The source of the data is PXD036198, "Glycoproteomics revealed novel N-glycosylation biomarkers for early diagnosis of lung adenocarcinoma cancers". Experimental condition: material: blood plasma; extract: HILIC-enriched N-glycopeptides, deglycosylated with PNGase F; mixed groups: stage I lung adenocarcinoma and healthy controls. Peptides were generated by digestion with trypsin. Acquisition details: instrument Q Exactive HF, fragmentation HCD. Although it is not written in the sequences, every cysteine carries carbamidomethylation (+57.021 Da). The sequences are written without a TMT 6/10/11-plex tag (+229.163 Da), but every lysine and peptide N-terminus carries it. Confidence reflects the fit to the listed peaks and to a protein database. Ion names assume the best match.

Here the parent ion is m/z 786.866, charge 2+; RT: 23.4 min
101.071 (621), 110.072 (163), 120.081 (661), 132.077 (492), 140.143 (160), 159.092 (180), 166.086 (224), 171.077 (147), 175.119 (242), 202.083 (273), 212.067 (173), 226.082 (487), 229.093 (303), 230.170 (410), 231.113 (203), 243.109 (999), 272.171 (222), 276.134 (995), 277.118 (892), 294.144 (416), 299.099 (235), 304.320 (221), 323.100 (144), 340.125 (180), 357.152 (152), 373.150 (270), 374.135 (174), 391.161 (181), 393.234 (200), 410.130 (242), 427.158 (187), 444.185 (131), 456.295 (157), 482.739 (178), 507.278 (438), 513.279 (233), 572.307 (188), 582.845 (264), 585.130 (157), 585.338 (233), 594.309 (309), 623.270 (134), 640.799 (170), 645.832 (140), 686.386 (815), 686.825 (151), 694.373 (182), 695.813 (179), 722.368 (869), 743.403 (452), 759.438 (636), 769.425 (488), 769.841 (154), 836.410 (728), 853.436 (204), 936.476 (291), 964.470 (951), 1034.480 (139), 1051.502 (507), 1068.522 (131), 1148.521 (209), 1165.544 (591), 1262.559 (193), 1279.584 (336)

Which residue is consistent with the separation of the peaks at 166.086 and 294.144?
Observed difference: 128.058. Matching residue: glutamine (Q). Residue mass: 128.059.

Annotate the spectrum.
166.086 [y1]; 294.144 [y2]; 393.234 [b1]; 507.278 [b2]; 594.309 [b3]; 722.368 [b4]; 836.410 [b5]; 964.470 [b6]; 1051.502 [b7]; 1165.544 [b8]; 1279.584 [b9]; 276.134 [y2-H2O]; 277.118 [y2-NH3]; 391.161 [y3-NH3]; 1034.480 [b7-NH3]; 1148.521 [b8-NH3]; 1262.559 [b9-NH3]; 694.373 [a4]; 936.476 [a6]; 357.152 [internal-NNQ]; 444.185 [internal-NSQN]; 101.071 [immonium Q]; 120.081 [immonium F]; 230.170 [intact tag]

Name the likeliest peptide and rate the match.
YNSQNQSNNQF [confident, 99%]